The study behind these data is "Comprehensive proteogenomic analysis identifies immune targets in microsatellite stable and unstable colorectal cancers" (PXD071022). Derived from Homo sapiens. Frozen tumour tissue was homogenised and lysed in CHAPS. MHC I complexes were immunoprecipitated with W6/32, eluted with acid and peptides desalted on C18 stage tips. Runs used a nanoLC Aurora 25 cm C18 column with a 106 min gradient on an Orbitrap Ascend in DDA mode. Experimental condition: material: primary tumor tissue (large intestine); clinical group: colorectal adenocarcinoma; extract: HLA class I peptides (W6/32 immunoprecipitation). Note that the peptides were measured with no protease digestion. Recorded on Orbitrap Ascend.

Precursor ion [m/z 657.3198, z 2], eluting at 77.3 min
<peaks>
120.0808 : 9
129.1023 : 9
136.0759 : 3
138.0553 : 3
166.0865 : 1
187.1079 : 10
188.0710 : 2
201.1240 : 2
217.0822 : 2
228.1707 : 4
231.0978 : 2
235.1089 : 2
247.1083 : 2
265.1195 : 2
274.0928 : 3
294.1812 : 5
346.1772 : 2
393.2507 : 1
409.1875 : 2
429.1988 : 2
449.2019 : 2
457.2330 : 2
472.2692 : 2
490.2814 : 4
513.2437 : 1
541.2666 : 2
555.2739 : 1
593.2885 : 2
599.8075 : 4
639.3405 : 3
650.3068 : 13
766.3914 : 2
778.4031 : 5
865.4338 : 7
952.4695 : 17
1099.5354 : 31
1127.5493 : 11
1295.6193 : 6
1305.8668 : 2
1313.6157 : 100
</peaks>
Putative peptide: DVFSSKGMTRW
Assignment confidence: 0.99
Precursor mass error: +1.2 ppm; Cleavages seen: 8 of 10; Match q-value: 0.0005; From protein: Ras association domain-containing protein 6 (RASSF6, Q6ZTQ3); Location: 122-132
Peak assignments: y4 = 593.2885; y5 = 650.3068; y6 = 778.4031; y7 = 865.4338; y8 = 952.4695; y9 = 1099.5354; y10^2+ = 599.8075; b4 = 449.2019; b10^2+ = 555.2739; y9-H2O^2+ = 541.2666; a2 = 187.1079; Imm-F = 120.0808